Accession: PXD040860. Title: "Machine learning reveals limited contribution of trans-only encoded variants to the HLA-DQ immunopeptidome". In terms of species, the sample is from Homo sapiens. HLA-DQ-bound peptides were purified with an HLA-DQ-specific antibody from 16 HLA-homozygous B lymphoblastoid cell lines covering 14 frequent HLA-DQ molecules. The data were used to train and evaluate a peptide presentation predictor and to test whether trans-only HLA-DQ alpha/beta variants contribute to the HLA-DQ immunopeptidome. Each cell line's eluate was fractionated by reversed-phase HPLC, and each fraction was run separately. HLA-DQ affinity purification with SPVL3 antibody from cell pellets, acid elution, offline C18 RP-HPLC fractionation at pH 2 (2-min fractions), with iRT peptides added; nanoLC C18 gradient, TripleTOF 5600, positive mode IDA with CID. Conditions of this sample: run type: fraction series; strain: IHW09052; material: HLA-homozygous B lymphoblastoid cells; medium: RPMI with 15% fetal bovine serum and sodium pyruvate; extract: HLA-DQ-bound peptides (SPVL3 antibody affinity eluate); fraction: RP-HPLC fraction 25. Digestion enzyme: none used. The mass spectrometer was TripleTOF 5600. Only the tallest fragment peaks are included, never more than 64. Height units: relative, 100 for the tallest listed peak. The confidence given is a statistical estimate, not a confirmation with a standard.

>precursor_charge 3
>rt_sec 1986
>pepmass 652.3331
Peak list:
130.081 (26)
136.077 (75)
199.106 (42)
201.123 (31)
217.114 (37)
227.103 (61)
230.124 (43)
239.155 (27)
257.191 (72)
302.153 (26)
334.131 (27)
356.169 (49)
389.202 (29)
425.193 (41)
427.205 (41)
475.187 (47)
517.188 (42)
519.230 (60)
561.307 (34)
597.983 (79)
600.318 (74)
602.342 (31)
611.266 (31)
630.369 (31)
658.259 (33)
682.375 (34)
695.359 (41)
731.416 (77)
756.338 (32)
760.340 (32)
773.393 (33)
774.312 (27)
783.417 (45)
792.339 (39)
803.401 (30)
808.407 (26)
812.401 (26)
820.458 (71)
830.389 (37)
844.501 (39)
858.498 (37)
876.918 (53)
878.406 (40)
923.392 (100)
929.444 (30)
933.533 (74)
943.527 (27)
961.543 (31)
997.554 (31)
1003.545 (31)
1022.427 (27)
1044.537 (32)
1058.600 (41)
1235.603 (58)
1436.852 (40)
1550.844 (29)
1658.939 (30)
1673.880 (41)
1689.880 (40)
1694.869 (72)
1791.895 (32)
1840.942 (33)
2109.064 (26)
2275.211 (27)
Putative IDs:
1) YPEEVSSMVLTKMKEIA (very strong)
Elemental formula: C86H143N19O28S2 | Mass error: -0.9 ppm | Bond coverage: 9 of 16 | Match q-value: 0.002 | Source protein: Heat shock cognate 71 kDa protein (HSPA8, P11142) | Organism: Homo sapiens | Order not shown by the fragments: E4-S7, T11-K14, I16-A17
Peaks accounted for:
136.077: imm(Y)
597.983: y16+++
774.312: b7-H2O
783.417: y14++
792.339: b7
803.401: b14-H2O++
812.401: b14++
820.458: y7
876.918: b15++
923.392: b8
933.533: y8
1022.427: b9
1694.869: y15
1791.895: y16